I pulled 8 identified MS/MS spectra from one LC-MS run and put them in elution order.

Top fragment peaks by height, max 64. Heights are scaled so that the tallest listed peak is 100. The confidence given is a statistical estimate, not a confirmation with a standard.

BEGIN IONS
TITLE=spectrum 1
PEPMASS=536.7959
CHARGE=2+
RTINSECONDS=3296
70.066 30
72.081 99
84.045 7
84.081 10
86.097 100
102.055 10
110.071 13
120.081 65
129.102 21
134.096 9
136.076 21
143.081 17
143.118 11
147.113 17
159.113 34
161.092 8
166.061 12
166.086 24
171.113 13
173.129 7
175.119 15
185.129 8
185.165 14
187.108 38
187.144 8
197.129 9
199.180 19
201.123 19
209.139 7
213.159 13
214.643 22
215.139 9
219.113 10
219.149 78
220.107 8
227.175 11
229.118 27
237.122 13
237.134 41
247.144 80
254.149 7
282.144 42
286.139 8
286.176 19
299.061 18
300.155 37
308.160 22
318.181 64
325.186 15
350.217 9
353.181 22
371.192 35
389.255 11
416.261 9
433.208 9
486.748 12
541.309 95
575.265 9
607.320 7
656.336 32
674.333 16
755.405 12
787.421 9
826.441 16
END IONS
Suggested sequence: VFAVDPTPAR 90%
Precursor error: +5.5 ppm
Explained intensity: 40%
Residues the ladder does not order: V1-F2, P6-A9
Fragment matches:
* 175.119 = y_1
* 541.309 = y_5
* 656.336 = y_6
* 755.405 = y_7
* 826.441 = y_8
* 247.144 = b_2
* 318.181 = b_3
* 219.149 = a_2
* 286.139 = internal AVD
* 433.208 = internal FAVD
* 70.066 = P immonium
* 72.081 = V immonium
* 120.081 = F immonium

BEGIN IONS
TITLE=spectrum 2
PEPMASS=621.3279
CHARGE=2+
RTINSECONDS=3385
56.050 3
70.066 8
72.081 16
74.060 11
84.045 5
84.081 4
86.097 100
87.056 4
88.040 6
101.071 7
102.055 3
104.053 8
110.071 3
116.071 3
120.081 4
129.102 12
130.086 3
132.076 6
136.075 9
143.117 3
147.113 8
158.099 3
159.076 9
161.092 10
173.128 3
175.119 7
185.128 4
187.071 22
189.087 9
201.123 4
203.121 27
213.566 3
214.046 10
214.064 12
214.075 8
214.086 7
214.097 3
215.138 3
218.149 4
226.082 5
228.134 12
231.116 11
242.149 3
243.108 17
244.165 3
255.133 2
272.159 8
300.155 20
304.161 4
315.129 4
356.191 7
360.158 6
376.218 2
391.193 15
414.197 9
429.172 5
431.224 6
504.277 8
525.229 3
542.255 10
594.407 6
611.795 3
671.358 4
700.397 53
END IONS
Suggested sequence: DAINQPVLSER 99%
Precursor error: +0.1 ppm
Explained intensity: 60%
Residues the ladder does not order: D1-A2, P6-V7
Fragment matches:
* 175.119 = y_1
* 304.161 = y_2
* 391.193 = y_3
* 504.277 = y_4
* 700.397 = y_6
* 187.071 = b_2
* 300.155 = b_3
* 414.197 = b_4
* 542.255 = b_5
* 525.229 = b_5-NH3
* 88.040 = a_1
* 159.076 = a_2
* 272.159 = a_3
* 173.128 = internal LS-CO
* 185.128 = internal AI
* 201.123 = internal LS
* 228.134 = internal IN
* 243.108 = internal NQ
* 356.191 = internal INQ
* 70.066 = P immonium
* 72.081 = V immonium
* 84.045 = E-H2O immonium
* 86.097 = L/I immonium
* 87.056 = N immonium
* 101.071 = Q immonium
* 102.055 = E immonium

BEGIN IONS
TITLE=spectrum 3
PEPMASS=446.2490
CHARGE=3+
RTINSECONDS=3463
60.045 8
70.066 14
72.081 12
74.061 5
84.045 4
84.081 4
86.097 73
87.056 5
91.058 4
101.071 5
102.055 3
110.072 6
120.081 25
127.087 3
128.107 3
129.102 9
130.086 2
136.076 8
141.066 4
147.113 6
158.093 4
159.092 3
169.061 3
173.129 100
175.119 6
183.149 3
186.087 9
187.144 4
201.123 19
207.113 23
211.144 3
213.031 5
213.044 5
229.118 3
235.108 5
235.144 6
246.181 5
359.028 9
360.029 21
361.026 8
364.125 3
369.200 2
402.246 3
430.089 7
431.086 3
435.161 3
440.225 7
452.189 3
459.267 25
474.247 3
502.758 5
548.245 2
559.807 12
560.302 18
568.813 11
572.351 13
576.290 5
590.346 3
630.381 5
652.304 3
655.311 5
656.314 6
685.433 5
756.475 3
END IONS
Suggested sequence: SIQDHALIGNLR 99%
Precursor error: -0.5 ppm
Explained intensity: 54%
Residues the ladder does not order: S1-I2, Q3-H5, N10-L11
Fragment matches:
* 175.119 = y_1
* 402.246 = y_3
* 459.267 = y_4
* 572.351 = y_5
* 685.433 = y_6
* 756.475 = y_7
* 568.813 = y_10++
* 201.123 = b_2
* 652.304 = b_6
* 158.093 = y_1-NH3
* 559.807 = y_10-H2O++
* 560.302 = y_10-NH3++
* 60.045 = a_1
* 173.129 = a_2
* 452.189 = internal QDHA
* 84.045 = Q-NH3 immonium
* 86.097 = L/I immonium
* 87.056 = N immonium
* 101.071 = Q immonium
* 110.072 = H immonium

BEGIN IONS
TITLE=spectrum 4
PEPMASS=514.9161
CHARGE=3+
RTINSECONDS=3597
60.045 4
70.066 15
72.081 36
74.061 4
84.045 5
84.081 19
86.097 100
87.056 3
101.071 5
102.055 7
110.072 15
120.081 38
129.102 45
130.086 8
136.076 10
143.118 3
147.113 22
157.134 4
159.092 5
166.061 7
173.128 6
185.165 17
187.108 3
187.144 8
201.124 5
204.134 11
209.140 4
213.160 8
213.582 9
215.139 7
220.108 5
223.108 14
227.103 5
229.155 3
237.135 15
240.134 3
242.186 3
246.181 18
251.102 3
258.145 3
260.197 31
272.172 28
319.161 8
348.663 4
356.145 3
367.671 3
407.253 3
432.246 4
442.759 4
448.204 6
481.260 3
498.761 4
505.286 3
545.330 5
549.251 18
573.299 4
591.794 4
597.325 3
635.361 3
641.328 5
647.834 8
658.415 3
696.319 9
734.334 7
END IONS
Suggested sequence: SYKPEELFTEDGK 99%
Precursor error: +1.0 ppm
Explained intensity: 55%
Residues the ladder does not order: S1-Y2, K3-E6
Fragment matches:
* 147.113 = y_1
* 74.061 = y_1++
* 204.134 = y_2
* 319.161 = y_3
* 448.204 = y_4
* 549.251 = y_5
* 696.319 = y_6
* 348.663 = y_6++
* 251.102 = b_2
* 734.334 = b_6
* 367.671 = b_6++
* 129.102 = y_1-H2O
* 130.086 = y_1-NH3
* 187.108 = y_2-NH3
* 60.045 = a_1
* 223.108 = a_2
* 227.103 = internal PE
* 356.145 = internal PEE
* 70.066 = P immonium
* 84.045 = E-H2O immonium
* 84.081 = K-NH3 immonium
* 86.097 = L/I immonium
* 102.055 = E immonium
* 120.081 = F immonium
* 136.076 = Y immonium

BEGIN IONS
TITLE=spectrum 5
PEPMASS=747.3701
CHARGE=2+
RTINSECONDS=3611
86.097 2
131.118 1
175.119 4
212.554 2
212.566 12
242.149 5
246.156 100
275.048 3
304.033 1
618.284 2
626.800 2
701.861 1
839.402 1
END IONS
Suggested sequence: LQPC(+57.02)RPSFFDAR 90%
Precursor error: +0.8 ppm
Explained intensity: 85%
Residues the ladder does not order: L1-Q2, P3-R5, P6-D10
Fragment matches:
* 175.119 = y_1
* 246.156 = y_2
* 839.402 = y_7
* 626.800 = y_10++
* 242.149 = b_2
* 618.284 = y_10-NH3++
* 86.097 = L/I immonium

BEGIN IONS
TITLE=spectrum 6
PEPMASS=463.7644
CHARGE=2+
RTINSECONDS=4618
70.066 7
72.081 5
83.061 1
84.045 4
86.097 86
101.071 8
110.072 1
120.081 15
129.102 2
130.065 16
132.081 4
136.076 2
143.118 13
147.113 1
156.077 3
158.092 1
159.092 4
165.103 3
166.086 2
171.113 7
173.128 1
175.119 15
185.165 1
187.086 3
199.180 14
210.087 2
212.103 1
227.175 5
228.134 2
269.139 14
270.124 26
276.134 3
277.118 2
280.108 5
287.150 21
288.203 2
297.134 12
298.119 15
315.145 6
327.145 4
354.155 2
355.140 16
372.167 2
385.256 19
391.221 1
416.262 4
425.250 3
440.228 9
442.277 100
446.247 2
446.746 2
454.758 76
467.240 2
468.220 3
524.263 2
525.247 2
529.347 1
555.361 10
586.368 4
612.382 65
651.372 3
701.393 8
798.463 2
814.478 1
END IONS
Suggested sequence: QWGLGPLR 99%
Precursor error: +0.9 ppm
Explained intensity: 75%
Residues the ladder does not order: none
Fragment matches:
* 175.119 = y_1
* 288.203 = y_2
* 385.256 = y_3
* 442.277 = y_4
* 555.361 = y_5
* 612.382 = y_6
* 798.463 = y_7
* 315.145 = b_2
* 372.167 = b_3
* 158.092 = y_1-NH3
* 425.250 = y_4-NH3
* 391.221 = y_7-NH3++
* 297.134 = b_2-H2O
* 298.119 = b_2-NH3
* 354.155 = b_3-H2O
* 355.140 = b_3-NH3
* 467.240 = b_4-H2O
* 468.220 = b_4-NH3
* 524.263 = b_5-H2O
* 525.247 = b_5-NH3
* 101.071 = a_1
* 287.150 = a_2
* 454.758 = prec-H2O++
* 143.118 = internal GL-CO
* 171.113 = internal GL
* 228.134 = internal GLG
* 70.066 = P immonium
* 84.045 = Q-NH3 immonium
* 86.097 = L/I immonium
* 159.092 = W immonium

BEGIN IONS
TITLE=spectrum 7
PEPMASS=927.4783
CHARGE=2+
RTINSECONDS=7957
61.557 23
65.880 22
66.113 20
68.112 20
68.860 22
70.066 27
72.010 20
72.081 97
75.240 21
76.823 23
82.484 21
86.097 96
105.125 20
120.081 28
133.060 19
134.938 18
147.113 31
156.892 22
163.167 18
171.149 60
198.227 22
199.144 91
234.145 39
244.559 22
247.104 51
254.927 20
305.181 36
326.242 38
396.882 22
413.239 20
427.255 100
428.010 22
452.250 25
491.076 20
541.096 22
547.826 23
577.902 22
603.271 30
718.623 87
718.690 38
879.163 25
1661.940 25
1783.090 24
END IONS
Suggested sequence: VVLDVGC(+57.02)GTGILSMFASK 90%
Precursor error: -0.3 ppm
Explained intensity: 41%
Residues the ladder does not order: L3-D4, V5-M14
Fragment matches:
* 147.113 = y_1
* 234.145 = y_2
* 305.181 = y_3
* 452.250 = y_4
* 199.144 = b_2
* 427.255 = b_4
* 171.149 = a_2
* 72.081 = V immonium
* 86.097 = L/I immonium
* 120.081 = F immonium

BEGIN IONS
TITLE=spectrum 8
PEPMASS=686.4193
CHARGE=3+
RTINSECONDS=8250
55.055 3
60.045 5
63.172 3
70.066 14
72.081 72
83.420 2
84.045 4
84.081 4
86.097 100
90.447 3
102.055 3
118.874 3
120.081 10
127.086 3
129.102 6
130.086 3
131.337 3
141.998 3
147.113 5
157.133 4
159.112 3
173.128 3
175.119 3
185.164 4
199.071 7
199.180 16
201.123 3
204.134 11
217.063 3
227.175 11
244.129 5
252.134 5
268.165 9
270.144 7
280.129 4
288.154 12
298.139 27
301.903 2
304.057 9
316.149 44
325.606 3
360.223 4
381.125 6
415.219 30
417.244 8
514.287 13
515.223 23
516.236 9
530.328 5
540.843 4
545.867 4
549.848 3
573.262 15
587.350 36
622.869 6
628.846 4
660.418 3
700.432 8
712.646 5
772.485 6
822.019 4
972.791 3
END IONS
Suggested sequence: (+42.01)-SSVVVPRPIPVALLGLGGVGK 99%
Precursor error: -2.3 ppm
Explained intensity: 74%
Residues the ladder does not order: S1-V3, P6-I9, P10-A12, G18-V19
Fragment matches:
* 147.113 = y_1
* 204.134 = y_2
* 360.223 = y_4
* 417.244 = y_5
* 530.328 = y_6
* 587.350 = y_7
* 700.432 = y_8
* 540.843 = y_12++
* 772.485 = y_16++
* 822.019 = y_17++
* 316.149 = b_3
* 415.219 = b_4
* 514.287 = b_5
* 622.869 = b_12++
* 129.102 = y_1-H2O
* 130.086 = y_1-NH3
* 199.071 = b_2-H2O
* 298.139 = b_3-H2O
* 102.055 = a_1
* 288.154 = a_3
* 199.180 = internal LL-CO
* 227.175 = internal LL
* 268.165 = internal PVA
* 660.418 = internal PRPIPV
* 60.045 = S immonium
* 70.066 = P immonium
* 72.081 = V immonium
* 84.081 = K-NH3 immonium
* 86.097 = L/I immonium

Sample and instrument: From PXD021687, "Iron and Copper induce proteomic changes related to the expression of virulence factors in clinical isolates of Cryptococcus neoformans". Sample from Cryptococcus neoformans VNI. Conditions of this sample: strain: clinical isolate 2807 (VNI); material: cytoplasmic protein extract of yeast cells; medium: minimal medium. Enzymatic digestion was performed using trypsin. Acquisition instrument: Q Exactive HF.